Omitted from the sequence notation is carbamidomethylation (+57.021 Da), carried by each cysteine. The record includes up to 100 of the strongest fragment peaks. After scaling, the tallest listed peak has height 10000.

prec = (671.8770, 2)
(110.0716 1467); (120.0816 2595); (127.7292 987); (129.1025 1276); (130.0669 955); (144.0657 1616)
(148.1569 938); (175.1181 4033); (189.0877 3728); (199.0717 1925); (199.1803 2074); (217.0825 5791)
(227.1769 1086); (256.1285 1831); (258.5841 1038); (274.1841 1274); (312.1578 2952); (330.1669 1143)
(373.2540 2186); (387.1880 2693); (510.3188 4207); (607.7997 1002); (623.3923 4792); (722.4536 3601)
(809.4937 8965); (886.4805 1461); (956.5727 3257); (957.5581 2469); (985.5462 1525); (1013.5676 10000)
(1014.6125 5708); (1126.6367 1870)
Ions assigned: y(1) +R (175.12), y(2) +V (274.18), y(3) +V (373.25), y(4) +H (510.32), y(5) +L (623.39), y(6) +V (722.45), y(7) +S (809.49), y(8) +F (956.57), b(2) +DT (217.08), b(3) +L (330.17), b(4) +G (387.19), b(2)-H2O (199.07), b(3)-H2O (312.16), a(2) (189.09), immonium H (110.07), immonium F (120.08)
Interpretation: DTLGFSVLHVVR
Estimated probability: 0.99
Mods: none; Elemental formula: C61H99N17O17; Calculated mass: 1341.7405 Da; Precursor error: -0.8 ppm; Matched intensity: 60%; Bonds covered: 10 of 11; Residues the ladder does not order: D1-T2

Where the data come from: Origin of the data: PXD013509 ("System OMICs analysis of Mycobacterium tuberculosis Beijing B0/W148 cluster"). organism=Mycobacterium tuberculosis. Experimental condition: material: cells; medium: Middlebrook 7H9 with OADC; extract: whole-cell lysate, in-gel trypsin digest. For digestion, trypsin was used. Source instrument: Q Exactive.